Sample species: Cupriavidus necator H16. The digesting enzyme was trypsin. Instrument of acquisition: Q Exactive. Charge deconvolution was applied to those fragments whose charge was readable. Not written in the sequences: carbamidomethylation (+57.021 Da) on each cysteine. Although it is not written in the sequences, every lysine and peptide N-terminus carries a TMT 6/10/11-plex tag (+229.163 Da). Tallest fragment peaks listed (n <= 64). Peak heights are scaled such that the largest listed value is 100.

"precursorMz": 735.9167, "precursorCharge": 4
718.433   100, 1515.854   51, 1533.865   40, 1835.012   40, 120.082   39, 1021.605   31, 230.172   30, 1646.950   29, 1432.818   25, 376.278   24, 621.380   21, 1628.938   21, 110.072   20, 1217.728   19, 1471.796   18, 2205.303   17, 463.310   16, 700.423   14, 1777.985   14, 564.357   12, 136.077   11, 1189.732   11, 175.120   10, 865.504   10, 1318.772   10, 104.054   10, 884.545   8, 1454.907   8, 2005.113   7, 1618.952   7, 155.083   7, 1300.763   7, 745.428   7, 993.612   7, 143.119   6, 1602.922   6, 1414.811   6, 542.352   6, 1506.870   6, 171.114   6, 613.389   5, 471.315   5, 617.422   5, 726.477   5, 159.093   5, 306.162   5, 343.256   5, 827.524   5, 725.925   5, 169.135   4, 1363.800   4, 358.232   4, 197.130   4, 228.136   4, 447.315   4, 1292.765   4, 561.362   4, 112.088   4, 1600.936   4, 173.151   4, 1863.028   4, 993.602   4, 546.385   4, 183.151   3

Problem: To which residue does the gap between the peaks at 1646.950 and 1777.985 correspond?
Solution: A residue mass of 131.040, that of methionine (M), matches the observed gap of 131.035.

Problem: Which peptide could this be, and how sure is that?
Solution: QLAALTGHPVTNTLMGLGAFPGTSK
Conf.: confident, 99%

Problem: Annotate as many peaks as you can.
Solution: 104.054 (imm. M), 110.072 (imm. H), 120.082 (imm. F), 143.119 (int. GL-CO), 155.083 (int. PG), 169.135 (int. PV-CO), 171.114 (int. GL), 197.130 (int. PV), 228.136 (int. GLG), 230.172 (intact tag), 358.232 (b1), 376.278 (y1), 463.310 (y2), 471.315 (b2), 542.352 (b3), 564.357 (y3), 613.389 (b4), 621.380 (y4), 700.423 (y5-H2O), 718.433 (y5), 726.477 (b5), 827.524 (b6), 865.504 (y6), 884.545 (b7), 993.612 (a8), 1021.605 (b8), 1189.732 (a10), 1217.728 (b10), 1300.763 (b11-H2O), 1318.772 (b11), 1414.811 (b12-H2O), 1432.818 (b12), 1515.854 (b13-H2O), 1533.865 (b13), 1618.952 (a14), 1628.938 (b14-H2O), 1646.950 (b14), 1777.985 (b15), 1835.012 (b16), 2005.113 (b18)

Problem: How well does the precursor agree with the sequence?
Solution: From the calculated m/z, 735.9150, an error of +2.3 ppm follows.